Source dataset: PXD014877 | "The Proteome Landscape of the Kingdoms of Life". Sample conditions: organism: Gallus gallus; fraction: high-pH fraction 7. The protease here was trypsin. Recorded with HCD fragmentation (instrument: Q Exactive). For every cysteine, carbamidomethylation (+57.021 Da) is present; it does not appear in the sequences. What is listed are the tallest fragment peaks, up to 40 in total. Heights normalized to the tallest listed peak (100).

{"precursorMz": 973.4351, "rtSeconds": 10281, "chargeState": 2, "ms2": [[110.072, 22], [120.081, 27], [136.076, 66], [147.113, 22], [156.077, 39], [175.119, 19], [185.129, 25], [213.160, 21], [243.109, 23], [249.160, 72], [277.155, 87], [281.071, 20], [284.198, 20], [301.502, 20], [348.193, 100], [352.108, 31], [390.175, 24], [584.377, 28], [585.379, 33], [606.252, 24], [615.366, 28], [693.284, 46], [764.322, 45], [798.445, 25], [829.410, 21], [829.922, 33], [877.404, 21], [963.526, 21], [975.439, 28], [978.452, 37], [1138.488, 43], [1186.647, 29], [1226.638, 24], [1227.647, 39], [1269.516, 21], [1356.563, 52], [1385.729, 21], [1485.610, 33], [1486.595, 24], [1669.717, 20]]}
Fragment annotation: {"156.077": "y1", "243.109": "y2", "390.175": "y3", "606.252": "y5", "693.284": "y6", "764.322": "y7", "877.404": "y8", "978.452": "y9", "1138.488": "y10", "1269.516": "y11", "1356.563": "y12", "1485.610": "y13", "1669.717": "y15", "277.155": "b2", "348.193": "b3", "249.160": "a2", "185.129": "internal-LA", "110.072": "immonium H", "120.081": "immonium F", "136.076": "immonium Y"}
Candidates, best first:
  YLALESMCTLASSEFSH - 99%
Formula: C84H128N20O29S2
Cleavages seen: 14 of 16
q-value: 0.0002
Neutral mass: 1944.856 Da
Residues the ladder does not order: Y1-L2, S13-E14